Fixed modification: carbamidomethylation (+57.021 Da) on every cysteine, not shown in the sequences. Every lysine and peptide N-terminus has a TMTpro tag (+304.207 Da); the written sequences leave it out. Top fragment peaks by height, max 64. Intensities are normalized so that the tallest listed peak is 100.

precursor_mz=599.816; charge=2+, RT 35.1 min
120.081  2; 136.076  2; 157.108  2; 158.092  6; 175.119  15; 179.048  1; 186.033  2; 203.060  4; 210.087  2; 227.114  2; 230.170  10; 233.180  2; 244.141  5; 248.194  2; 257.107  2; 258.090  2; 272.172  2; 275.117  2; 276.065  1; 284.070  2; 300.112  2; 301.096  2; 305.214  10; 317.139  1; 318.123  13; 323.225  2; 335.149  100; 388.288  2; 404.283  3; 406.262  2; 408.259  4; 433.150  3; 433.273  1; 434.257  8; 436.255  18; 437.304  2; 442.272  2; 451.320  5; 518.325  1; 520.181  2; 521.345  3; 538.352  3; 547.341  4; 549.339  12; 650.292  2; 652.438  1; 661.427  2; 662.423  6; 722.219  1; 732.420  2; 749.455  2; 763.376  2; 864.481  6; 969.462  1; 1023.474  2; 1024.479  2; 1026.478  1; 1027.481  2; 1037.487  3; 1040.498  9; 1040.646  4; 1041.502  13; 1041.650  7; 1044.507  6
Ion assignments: 157.108 y1-H2O | 158.092 y1-NH3 | 175.119 y1 | 276.065 internal DC | 305.214 cleaved tag | 317.139 y5-NH3²⁺ | 318.123 y2-NH3 | 335.149 y2 | 408.259 a1 | 433.150 y3-NH3 | 436.255 b1 | 520.181 y4-NH3 | 521.345 a2 | 549.339 b2 | 650.292 y5 | 662.423 b3 | 749.455 b4 | 763.376 y6 | 864.481 b5
Assignment: MLLSDCR, probability 0.99
Modified residues: only the fixed ones; Elemental formula: C43[13C]7H88N12[15N]2O15S2; Bonds covered: 6 of 6; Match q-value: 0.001; Organism: Rattus norvegicus; Precursor neutral mass: 1197.617 Da; Order taken from the database: none

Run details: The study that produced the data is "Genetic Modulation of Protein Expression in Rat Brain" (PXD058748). The analysed material came from Rattus norvegicus. The sample was digested using trypsin. Spectra were acquired by HCD fragmentation; the instrument was Orbitrap Fusion.